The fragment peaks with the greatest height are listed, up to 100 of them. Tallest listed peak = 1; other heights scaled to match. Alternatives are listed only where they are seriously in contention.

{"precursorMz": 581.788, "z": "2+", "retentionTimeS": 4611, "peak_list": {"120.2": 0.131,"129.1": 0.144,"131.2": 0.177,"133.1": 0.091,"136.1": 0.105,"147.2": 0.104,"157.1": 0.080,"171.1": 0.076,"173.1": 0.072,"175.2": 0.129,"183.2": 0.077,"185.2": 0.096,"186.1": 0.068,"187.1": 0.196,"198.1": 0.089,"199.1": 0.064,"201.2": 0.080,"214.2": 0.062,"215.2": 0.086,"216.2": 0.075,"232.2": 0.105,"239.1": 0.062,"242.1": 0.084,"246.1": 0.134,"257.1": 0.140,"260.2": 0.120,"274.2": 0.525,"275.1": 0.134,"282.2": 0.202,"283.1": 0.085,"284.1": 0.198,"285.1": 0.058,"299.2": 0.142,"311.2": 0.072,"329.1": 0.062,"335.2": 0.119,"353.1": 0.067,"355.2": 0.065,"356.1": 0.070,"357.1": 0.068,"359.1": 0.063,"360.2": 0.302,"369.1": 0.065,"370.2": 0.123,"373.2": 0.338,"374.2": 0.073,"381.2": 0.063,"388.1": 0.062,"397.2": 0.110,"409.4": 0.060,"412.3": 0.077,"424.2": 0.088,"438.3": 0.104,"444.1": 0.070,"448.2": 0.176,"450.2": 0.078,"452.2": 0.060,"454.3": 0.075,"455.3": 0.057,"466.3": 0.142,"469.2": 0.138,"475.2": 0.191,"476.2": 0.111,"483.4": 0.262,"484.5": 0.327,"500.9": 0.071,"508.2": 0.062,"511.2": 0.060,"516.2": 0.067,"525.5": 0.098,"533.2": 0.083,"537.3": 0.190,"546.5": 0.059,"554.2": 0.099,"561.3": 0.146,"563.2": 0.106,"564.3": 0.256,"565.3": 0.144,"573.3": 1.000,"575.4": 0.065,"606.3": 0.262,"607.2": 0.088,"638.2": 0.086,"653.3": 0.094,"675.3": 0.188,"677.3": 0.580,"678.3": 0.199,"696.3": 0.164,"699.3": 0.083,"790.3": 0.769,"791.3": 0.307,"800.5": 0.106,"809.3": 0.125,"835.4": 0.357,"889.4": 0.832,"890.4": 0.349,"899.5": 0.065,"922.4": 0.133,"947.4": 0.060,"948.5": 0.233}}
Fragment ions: y1-H2O 157.1, y1 175.2, y2 232.2, a2 246.1, b2 274.2, b3-H2O 355.2, y4 360.2, b3 373.2, b3 M+1 374.2, y5 475.2, y10++ 525.5, y6 606.3, y6 M+1 607.2, y7 677.3, y7 M+1 678.3, y8 790.3, y8 M+1 791.3, y9 889.4, y9 M+1 890.4
Interpretation: IC(+57.02)VLAMDGAGR
How sure: 0.99
Runners-up: -
Modified residues: carbamidomethylation on C2
Formula: C47H83N15O15S2
Calculated monoisotopic mass: 1161.5634 Da
Share of listed intensity explained: 35%
Species: Mus musculus

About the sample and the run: Organism of origin: Mus musculus. Sample details: material: foetal testis; time: embryonic day 16.5; genotype: wild type; treatment: benzonase; extract: anti-HA immunoprecipitation. Digestion was done with trypsin. Acquisition: HCD on Orbitrap Fusion Lumos. Low-resolution MS/MS; allow 0.5 m/z on fragment masses.